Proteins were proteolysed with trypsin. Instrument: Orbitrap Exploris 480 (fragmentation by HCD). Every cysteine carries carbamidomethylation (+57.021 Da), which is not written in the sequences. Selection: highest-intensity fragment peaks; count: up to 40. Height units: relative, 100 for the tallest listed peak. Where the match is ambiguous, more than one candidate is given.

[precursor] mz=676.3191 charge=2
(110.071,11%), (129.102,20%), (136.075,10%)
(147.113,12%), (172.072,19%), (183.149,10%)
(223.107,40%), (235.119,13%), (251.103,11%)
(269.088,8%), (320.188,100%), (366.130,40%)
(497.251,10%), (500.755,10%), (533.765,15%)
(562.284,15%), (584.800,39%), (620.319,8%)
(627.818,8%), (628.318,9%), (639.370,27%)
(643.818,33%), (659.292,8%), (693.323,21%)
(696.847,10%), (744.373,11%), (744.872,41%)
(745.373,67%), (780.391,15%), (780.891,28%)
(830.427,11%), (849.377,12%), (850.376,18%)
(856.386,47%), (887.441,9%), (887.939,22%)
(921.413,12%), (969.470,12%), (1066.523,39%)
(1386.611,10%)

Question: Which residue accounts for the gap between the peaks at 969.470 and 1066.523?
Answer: The interval measures 97.053 and matches proline (P), residue mass 97.053.

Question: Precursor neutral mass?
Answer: 1350.624 Da, the result of (m/z minus 1.00728) times 2.

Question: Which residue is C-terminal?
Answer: Lysine (K)

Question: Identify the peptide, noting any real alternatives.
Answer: GNNPIYMSAEQK
Probability correct: 0.99

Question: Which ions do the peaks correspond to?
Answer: {"147.11": "y1", "562.28": "y5", "693.32": "y6", "856.39": "y7", "969.47": "y8", "1066.52": "y9", "533.77": "y9^2+", "172.07": "b2", "129.10": "y1-18", "269.09": "b3-17", "136.08": "immonium Y"}

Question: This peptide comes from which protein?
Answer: Glycoside hydrolase Family 18, chitinase_18 (DWZ32_19135, A0AB37M794, Bacteroides intestinalis), residues 173 to 184; number of other genes with the same peptide: 5.

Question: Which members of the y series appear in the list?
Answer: y1, y5, y6, y7, y8 and y9.

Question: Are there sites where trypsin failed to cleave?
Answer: The peptide contains none.